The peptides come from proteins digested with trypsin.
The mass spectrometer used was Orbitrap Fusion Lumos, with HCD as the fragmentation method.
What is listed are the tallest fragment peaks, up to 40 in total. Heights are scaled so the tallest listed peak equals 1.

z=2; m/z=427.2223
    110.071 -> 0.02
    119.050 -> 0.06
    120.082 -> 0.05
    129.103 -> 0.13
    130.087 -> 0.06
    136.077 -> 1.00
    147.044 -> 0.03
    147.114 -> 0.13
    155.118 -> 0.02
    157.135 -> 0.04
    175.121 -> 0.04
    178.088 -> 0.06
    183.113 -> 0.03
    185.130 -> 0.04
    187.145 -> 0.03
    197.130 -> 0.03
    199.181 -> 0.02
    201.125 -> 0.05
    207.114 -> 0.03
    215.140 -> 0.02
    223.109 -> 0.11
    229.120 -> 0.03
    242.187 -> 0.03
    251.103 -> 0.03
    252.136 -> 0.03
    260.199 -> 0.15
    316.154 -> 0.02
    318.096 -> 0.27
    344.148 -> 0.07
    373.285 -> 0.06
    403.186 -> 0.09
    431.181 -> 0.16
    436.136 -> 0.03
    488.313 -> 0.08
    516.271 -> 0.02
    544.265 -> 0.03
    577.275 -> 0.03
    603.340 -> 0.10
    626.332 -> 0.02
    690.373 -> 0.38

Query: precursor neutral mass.
From (m/z − 1.00728) × 2 we get 852.430 Da.

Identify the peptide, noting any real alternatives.
YSDDLLK (0.99)

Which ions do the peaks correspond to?
129.103 = y1-H2O | 130.087 = y1-NH3 | 136.077 = immonium Y | 147.114 = y1 | 201.125 = int(DL-CO) | 223.109 = a2 | 229.120 = int(DL) | 242.187 = y2-H2O | 251.103 = b2 | 260.199 = y2 | 318.096 = int(SDD) | 344.148 = int(DDL) | 373.285 = y3 | 431.181 = int(SDDL) | 488.313 = y4 | 603.340 = y5 | 690.373 = y6

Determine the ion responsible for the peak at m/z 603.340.
m/z 603.340 is labelled y5, which refers to the last 5 residues (DDLLK), charge 1+.